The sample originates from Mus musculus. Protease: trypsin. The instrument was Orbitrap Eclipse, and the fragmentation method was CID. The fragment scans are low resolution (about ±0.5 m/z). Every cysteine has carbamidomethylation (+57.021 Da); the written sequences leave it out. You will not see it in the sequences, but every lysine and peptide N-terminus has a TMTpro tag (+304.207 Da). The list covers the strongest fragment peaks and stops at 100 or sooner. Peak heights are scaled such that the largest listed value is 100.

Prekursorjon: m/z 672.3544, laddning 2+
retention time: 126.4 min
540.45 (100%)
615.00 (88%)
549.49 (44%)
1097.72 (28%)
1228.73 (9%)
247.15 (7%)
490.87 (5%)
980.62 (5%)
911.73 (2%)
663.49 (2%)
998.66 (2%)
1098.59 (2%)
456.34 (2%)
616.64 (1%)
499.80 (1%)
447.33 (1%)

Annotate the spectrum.
247.15 y2, 549.49 b2, 911.73 b5, 980.62 b6-H2O, 998.66 b6, 1097.72 b7, 1098.59 b7 isotope, 1228.73 b8

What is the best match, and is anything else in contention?
IMNTFSVMP
Estimated probability: 99%

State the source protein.
Tubulin beta-6 chain (Tubb6, Q922F4), residues 163 to 171 (shared; other genes: 2).

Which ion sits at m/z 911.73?
The peak at m/z 911.73 belongs to b5, i.e. the first 5 residues (IMNTF), charge 1+.

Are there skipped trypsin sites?
Zero missed sites.

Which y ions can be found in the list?
y2.